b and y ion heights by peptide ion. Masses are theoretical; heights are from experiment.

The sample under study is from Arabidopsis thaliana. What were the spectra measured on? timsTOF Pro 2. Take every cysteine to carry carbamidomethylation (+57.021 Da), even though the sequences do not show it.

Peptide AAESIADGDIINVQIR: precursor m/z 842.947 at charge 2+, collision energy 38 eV
359.156 (62%) (b4)
416.262 (61%) (y3)
472.240 (63%) (b5)
515.330 (38%) (y4)
543.277 (29%) (b6)
629.373 (100%) (y5)
658.304 (22%) (b7)
742.457 (40%) (y6)
830.353 (23%) (b9)
943.437 (28%) (b10)
970.568 (28%) (y8)
1027.589 (25%) (y9)
1056.521 (60%) (b11)
1142.616 (37%) (y10)
1170.564 (32%) (b12)
1213.654 (35%) (y11)
1413.770 (39%) (y13)

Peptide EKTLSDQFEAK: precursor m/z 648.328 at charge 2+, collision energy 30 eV
472.277 (35%) (b4)
622.320 (25%) (y5)
737.346 (100%) (y6)
802.394 (63%) (b7)
824.378 (89%) (y7)
937.463 (75%) (y8)
1038.510 (63%) (y9)

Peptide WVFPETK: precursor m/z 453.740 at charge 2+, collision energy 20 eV
286.155 (78%) (b2)
377.203 (89%) (y3)
433.223 (67%) (b3)
474.256 (89%) (y4)
621.324 (72%) (y5)
720.393 (100%) (y6)

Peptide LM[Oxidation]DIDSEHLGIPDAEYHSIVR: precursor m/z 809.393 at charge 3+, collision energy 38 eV
387.716 (98%) (y6 2+)
452.238 (42%) (y7 2+)
474.303 (99%) (y4)
487.756 (99%) (y8 2+)
593.796 (100%) (y10 2+)
611.362 (25%) (y5)
735.391 (66%) (y13 2+)
774.426 (10%) (y6)
903.468 (80%) (y7)
911.958 (43%) (y16 2+)
957.398 (37%) (b8)
969.471 (47%) (y17 2+)
974.505 (26%) (y8)
1083.527 (60%) (y19 2+)
1089.532 (54%) (y9)
1127.504 (54%) (b10)
1157.044 (22%) (y20 2+)
1186.585 (24%) (y10)
1240.588 (44%) (b11)
1356.691 (52%) (y12)

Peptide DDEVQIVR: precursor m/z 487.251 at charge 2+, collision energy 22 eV
231.061 (100%) (b2)
360.104 (70%) (b3)
387.271 (99%) (y3)
459.172 (48%) (b4)
515.330 (89%) (y4)
614.398 (97%) (y5)
700.315 (89%) (b6)
743.441 (96%) (y6)

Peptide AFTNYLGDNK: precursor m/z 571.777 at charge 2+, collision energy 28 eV
261.156 (100%) (y2)
376.183 (49%) (y3)
433.204 (99%) (y4)
434.203 (35%) (b4)
546.288 (47%) (y5)
709.352 (49%) (y6)
710.351 (38%) (b6)
823.394 (52%) (y7)
882.399 (39%) (b8)
924.442 (36%) (y8)
996.442 (59%) (b9)

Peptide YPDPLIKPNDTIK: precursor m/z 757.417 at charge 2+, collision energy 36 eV
361.245 (88%) (y3)
376.150 (76%) (b3)
586.287 (59%) (b5)
687.367 (100%) (y6)
699.371 (50%) (b6)
815.462 (71%) (y7)
827.466 (63%) (b7)
928.546 (83%) (y8)
1138.683 (37%) (y10)
1153.589 (77%) (b10)
1253.710 (79%) (y11)

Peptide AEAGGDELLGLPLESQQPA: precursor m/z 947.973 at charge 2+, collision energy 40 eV
630.237 (31%) (b7)
743.321 (92%) (b8)
856.405 (38%) (b9)
869.436 (100%) (y8)
913.426 (29%) (b10)
1026.510 (99%) (b11)
1039.542 (62%) (y10)
1152.626 (72%) (y11)
1365.690 (66%) (b14)
1623.822 (60%) (y16)

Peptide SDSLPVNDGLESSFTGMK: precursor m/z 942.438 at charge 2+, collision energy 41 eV
290.098 (98%) (b3)
403.182 (69%) (b4)
436.222 (82%) (y4)
500.235 (43%) (b5)
583.291 (46%) (y5)
599.304 (64%) (b6)
757.355 (41%) (y7)
828.373 (100%) (b8)
886.398 (82%) (y8)
1056.503 (92%) (y10)
1171.530 (78%) (y11)
1214.554 (87%) (b12)
1285.573 (46%) (y12)
1384.641 (71%) (y13)
1481.694 (43%) (y14)

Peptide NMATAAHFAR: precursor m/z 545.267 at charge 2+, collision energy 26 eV
530.283 (100%) (y4)
601.320 (56%) (y5)
672.358 (33%) (y6)
773.405 (82%) (y7)
844.442 (47%) (y8)
975.483 (49%) (y9)

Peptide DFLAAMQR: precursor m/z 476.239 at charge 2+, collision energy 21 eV
263.103 (3%) (b2)
447.224 (41%) (b4)
505.255 (41%) (y4)
576.292 (100%) (y5)
689.376 (34%) (y6)

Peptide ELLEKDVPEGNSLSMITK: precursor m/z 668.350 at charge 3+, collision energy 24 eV
492.285 (64%) (y4)
527.277 (100%) (b9 2+)
579.317 (20%) (y5)
588.800 (32%) (y11 2+)
692.401 (40%) (y6)
756.383 (64%) (b14 2+)
779.433 (12%) (y7)
821.903 (36%) (b15 2+)
827.451 (10%) (b7)
893.476 (33%) (y8)
950.498 (8%) (y9)
1176.593 (30%) (y11)